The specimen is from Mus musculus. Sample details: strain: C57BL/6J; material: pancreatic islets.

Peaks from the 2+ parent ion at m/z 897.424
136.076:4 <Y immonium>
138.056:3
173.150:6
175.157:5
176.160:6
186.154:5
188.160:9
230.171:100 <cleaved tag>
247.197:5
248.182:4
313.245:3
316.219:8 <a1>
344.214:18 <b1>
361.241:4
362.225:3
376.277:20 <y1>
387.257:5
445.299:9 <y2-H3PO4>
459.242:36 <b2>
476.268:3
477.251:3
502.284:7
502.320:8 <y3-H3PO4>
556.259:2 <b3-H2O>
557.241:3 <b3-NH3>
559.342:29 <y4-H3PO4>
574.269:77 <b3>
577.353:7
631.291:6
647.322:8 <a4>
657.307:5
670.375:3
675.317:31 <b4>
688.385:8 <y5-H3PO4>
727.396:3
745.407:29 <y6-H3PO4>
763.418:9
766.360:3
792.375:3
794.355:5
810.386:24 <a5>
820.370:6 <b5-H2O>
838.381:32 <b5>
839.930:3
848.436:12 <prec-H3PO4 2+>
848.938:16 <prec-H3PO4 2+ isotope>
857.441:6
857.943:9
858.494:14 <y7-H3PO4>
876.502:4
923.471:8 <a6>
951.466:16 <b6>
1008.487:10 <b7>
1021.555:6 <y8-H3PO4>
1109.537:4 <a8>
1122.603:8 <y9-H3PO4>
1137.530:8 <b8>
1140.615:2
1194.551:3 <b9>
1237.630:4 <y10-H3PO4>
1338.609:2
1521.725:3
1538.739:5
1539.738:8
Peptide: [+229.1629]-NDDTYLGEGGS[+79.9663]K[+229.1629]
Chance of being right: 0.99
Formula: C67[13C]8H119N16[15N]2O30P | Calculated mass: 1792.8286 Da | Share of listed intensity explained: 78% | Measured neutral mass: 1792.833 Da | Stretches of unproven order: G10-S11